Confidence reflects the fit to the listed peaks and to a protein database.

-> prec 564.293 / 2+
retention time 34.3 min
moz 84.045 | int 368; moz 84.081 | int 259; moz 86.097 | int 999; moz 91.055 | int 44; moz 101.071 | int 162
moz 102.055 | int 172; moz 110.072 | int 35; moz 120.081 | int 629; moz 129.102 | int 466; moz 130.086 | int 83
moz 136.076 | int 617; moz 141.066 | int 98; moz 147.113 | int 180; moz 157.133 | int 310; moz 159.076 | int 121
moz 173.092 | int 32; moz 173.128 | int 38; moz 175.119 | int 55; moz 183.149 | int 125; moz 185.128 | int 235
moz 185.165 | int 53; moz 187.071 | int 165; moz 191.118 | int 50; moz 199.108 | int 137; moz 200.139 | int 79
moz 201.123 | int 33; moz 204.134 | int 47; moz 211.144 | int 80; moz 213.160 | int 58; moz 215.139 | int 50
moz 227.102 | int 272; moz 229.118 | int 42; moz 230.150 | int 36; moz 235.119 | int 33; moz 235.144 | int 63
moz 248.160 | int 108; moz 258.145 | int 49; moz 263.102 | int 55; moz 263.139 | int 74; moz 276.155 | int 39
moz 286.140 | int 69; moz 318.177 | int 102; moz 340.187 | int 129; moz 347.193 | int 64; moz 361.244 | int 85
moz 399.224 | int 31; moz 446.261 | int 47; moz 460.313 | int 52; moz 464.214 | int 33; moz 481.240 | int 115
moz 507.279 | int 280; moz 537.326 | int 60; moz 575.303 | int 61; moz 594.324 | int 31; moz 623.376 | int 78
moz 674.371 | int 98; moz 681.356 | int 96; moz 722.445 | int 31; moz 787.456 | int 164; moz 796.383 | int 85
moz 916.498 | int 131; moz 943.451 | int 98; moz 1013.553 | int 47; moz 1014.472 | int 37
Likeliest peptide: IAFDSIYNGK
Probability: 0.99
Calculated mass: 1126.5659 Da | Backbone bonds with an ion: 8 of 9 | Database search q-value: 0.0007 | Source protein: SAF domain protein (TEPIRE1_0697, F4LW53) | Location: 118-127 | Organism: Tepidanaerobacter acetatoxydans | Precursor neutral mass: 1126.571 Da
Explained peaks:
moz 84.045 | int 368 | annotation ?; moz 84.081 | int 259 | annotation immonium K-17; moz 86.097 | int 999 | annotation immonium L/I; moz 91.055 | int 44 | annotation ?; moz 101.071 | int 162 | annotation ?
moz 102.055 | int 172 | annotation ?; moz 110.072 | int 35 | annotation ?; moz 120.081 | int 629 | annotation immonium F; moz 129.102 | int 466 | annotation y1-18; moz 130.086 | int 83 | annotation y1-17
moz 136.076 | int 617 | annotation immonium Y; moz 141.066 | int 98 | annotation ?; moz 147.113 | int 180 | annotation y1; moz 157.133 | int 310 | annotation a2; moz 159.076 | int 121 | annotation ?
moz 173.092 | int 32 | annotation ?; moz 173.128 | int 38 | annotation internal-SI-28; moz 175.119 | int 55 | annotation ?; moz 183.149 | int 125 | annotation ?; moz 185.128 | int 235 | annotation b2
moz 185.165 | int 53 | annotation ?; moz 187.071 | int 165 | annotation ?; moz 191.118 | int 50 | annotation ?; moz 199.108 | int 137 | annotation ?; moz 200.139 | int 79 | annotation ?
moz 201.123 | int 33 | annotation internal-SI; moz 204.134 | int 47 | annotation y2; moz 211.144 | int 80 | annotation ?; moz 213.160 | int 58 | annotation ?; moz 215.139 | int 50 | annotation ?
moz 227.102 | int 272 | annotation ?; moz 229.118 | int 42 | annotation ?; moz 230.150 | int 36 | annotation ?; moz 235.119 | int 33 | annotation ?; moz 235.144 | int 63 | annotation ?
moz 248.160 | int 108 | annotation ?; moz 258.145 | int 49 | annotation ?; moz 263.102 | int 55 | annotation internal-FD; moz 263.139 | int 74 | annotation ?; moz 276.155 | int 39 | annotation ?
moz 286.140 | int 69 | annotation ?; moz 318.177 | int 102 | annotation y3; moz 340.187 | int 129 | annotation ?; moz 347.193 | int 64 | annotation ?; moz 361.244 | int 85 | annotation ?
moz 399.224 | int 31 | annotation ?; moz 446.261 | int 47 | annotation ?; moz 460.313 | int 52 | annotation ?; moz 464.214 | int 33 | annotation y4-17; moz 481.240 | int 115 | annotation y4
moz 507.279 | int 280 | annotation ?; moz 537.326 | int 60 | annotation ?; moz 575.303 | int 61 | annotation ?; moz 594.324 | int 31 | annotation y5; moz 623.376 | int 78 | annotation ?
moz 674.371 | int 98 | annotation ?; moz 681.356 | int 96 | annotation y6; moz 722.445 | int 31 | annotation ?; moz 787.456 | int 164 | annotation ?; moz 796.383 | int 85 | annotation y7
moz 916.498 | int 131 | annotation ?; moz 943.451 | int 98 | annotation y8; moz 1013.553 | int 47 | annotation ?; moz 1014.472 | int 37 | annotation ?

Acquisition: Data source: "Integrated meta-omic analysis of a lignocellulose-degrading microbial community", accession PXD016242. Recorded for this sample: organism: SEM1b microbial consortium (Ruminiclostridium thermocellum, Coprothermobacter proteolyticus, Methanothermobacter thermautotrophicus and others); material: cells from culture; medium: spruce cellulose medium; time: 23 h. Digestion: trypsin. Instrument: Q Exactive; fragmentation: HCD.